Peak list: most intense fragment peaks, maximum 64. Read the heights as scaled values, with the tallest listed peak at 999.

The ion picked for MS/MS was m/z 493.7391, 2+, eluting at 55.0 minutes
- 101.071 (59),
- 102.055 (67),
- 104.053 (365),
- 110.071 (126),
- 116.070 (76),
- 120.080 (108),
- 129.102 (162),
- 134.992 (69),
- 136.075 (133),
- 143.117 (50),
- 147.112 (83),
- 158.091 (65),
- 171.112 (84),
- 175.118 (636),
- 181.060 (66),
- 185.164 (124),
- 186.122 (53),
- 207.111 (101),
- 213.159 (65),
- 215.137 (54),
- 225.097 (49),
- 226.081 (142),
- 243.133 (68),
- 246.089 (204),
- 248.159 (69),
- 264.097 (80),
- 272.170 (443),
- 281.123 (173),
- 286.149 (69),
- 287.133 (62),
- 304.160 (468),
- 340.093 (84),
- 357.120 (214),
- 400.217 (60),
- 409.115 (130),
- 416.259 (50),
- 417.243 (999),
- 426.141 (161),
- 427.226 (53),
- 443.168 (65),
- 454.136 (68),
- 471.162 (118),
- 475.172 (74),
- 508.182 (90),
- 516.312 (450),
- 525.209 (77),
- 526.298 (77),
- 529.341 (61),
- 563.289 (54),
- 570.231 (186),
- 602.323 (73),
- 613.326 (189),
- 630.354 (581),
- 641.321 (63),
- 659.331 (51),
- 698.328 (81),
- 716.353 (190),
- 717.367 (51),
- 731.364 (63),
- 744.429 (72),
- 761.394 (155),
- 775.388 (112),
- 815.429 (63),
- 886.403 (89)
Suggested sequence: [Gln->pyro-Glu]-QNMNVLER - 99%
Molecular formula: C40H67N13O14S
Calculated mass: 985.4651 Da
Precursor error: -1.5 ppm
Explained intensity: 61%
Backbone bonds with an ion: 6 of 7
Protein: PTS system, trehalose-specific IIBC component (VC_0910, Q9KTJ2)
Position in protein: 102-109
Organism: Vibrio cholerae
Neutral mass: 985.464 Da
Fragment assignments: 101.071: imm Q, 102.055: imm E, 104.053: imm M, 158.091: y1-17, 175.118: y1, 185.164: int VL-28, 213.159: int VL, 215.137: int LE-28, 226.081: b2, 243.133: int LE, 246.089: int NM, 286.149: y2-18, 287.133: y2-17, 304.160: y2, 340.093: b3-17, 357.120: b3, 400.217: y3-17, 417.243: y3, 443.168: a4, 454.136: b4-17, 471.162: b4, 516.312: y4, 570.231: b5, 613.326: y5-17, 630.354: y5, 761.394: y6

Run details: Source organism: Vibrio cholerae O1 biovar El Tor str. N16961. Sample details: material: cell lysate immunoprecipitate; genotype: wild type with empty vector control; treatment: anti-FLAG pull-down; medium: LB; time: mid-log phase. The protease here was trypsin. MS instrument: Q Exactive Plus | fragmentation: HCD.